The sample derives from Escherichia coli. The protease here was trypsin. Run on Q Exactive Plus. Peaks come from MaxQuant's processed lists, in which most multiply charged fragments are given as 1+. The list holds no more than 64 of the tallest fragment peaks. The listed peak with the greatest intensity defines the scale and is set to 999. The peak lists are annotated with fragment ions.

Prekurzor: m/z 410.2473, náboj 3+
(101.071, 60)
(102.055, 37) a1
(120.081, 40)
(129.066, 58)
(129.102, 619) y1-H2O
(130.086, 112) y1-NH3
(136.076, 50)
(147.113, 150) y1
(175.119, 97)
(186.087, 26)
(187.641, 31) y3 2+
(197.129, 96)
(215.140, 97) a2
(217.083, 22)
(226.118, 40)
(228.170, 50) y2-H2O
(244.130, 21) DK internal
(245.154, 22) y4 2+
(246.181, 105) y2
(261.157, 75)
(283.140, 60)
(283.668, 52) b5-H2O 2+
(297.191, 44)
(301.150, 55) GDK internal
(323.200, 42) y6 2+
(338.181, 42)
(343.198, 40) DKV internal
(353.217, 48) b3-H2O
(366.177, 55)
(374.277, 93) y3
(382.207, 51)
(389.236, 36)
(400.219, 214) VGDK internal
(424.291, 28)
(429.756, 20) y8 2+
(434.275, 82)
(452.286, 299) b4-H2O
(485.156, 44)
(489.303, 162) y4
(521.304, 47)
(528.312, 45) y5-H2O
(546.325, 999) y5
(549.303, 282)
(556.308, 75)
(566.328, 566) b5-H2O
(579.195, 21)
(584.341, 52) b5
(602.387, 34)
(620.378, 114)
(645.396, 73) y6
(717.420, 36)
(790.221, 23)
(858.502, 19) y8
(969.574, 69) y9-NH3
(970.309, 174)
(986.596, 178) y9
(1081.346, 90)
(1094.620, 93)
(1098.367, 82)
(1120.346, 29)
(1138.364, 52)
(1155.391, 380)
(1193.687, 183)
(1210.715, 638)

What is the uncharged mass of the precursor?
Applying (m/z − 1.00728) × 3 yields 1227.720 Da.

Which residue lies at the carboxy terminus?
K (lysine).

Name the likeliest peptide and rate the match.
ELKVNVGDKVK (firm)

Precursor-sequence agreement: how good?
The calculated m/z equals 410.2468; accordingly, the error equals +1.1 ppm.